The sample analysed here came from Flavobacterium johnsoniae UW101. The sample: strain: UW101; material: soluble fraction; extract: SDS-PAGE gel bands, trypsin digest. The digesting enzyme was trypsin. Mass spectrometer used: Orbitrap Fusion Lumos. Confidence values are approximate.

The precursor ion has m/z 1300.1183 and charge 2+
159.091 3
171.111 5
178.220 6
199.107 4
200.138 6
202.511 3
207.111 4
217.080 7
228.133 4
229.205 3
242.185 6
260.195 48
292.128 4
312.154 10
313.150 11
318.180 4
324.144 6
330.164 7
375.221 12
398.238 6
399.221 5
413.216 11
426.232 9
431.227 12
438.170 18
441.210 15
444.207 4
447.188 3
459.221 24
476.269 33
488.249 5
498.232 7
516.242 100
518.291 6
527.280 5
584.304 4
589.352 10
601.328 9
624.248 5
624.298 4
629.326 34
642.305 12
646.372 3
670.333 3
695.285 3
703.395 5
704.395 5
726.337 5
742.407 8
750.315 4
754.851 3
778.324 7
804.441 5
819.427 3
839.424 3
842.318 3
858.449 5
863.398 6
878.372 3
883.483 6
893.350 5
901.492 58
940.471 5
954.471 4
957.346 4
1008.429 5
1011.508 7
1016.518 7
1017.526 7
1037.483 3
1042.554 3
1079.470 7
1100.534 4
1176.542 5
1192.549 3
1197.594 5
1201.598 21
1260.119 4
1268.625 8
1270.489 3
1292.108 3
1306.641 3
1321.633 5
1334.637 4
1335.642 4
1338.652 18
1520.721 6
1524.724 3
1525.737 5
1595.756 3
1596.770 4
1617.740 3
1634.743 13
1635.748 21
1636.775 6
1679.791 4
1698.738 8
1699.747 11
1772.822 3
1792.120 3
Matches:
* (pyro)-QLSFGLLDM(ox)AWHGQDPTNITDLK - confident
Mods: cyclisation to pyroglutamate on the N-terminus and oxidation on M9
Elemental formula: C116H175N29O37S
Calculated mass: 2598.2424 Da
Precursor error: -7.8 ppm
Share of listed intensity explained: 78%
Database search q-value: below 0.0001
Residues the ladder does not order: Q1-S3, D8-A10, G13-Q14, L22-K23
Annotation: 516.242 (b5) | 901.492 (y8) | 260.195 (y2) | 629.326 (b6) | 476.269 (y4) | 459.221 (b4) | 1635.748 (b15-CH4SO M+1) | 1201.598 (y11) | 1338.652 (y12) | 438.170 (internal HGQD) | 441.210 (b4-H2O) | 1634.743 (b15-CH4SO) | 375.221 (y3) | 642.305 (internal PTNITD) | 431.227 (a4) | 313.150 (internal PTN) | 1699.747 (b15 M+1) | 312.154 (b3) | 589.352 (y5) | 426.232 (internal PTNI) | 601.328 (a6) | 742.407 (b7) | 1698.738 (b15) | 1011.508 (b10-CH4SO) | 217.080 (internal TD) | 498.232 (b5-H2O) | 1017.526 (y9 M+1) | 1016.518 (y9) | 330.164 (internal ITD) | 242.185 (y2-H2O) | 883.483 (y8-H2O) | 324.144 (internal WH) | 200.138 (internal NI-CO) | 863.398 (y15-NH3++) | 1525.737 (y13 M+1) | 1197.594 (b11-CH4SO) | 527.280 (internal PTNIT) | 703.395 (y6) | 488.249 (a5) | 1321.633 (y12-NH3) | 940.471 (b9-CH4SO) | 804.441 (y7) | 171.111 (internal GL) | 399.221 (internal GLLD) | 199.107 (internal PT) | 207.111 (b2-H2O) | 1335.642 (b12-CH4SO M+1) | 1334.637 (b12-CH4SO) | 228.133 (internal NI) | 292.128 (internal SFG) | 444.207 (internal NITD) | 318.180 (internal FGL) | 1524.724 (y13) | 839.424 (b8-H2O) | 447.188 (internal LDM(ox)A) | 159.091 (imm. W)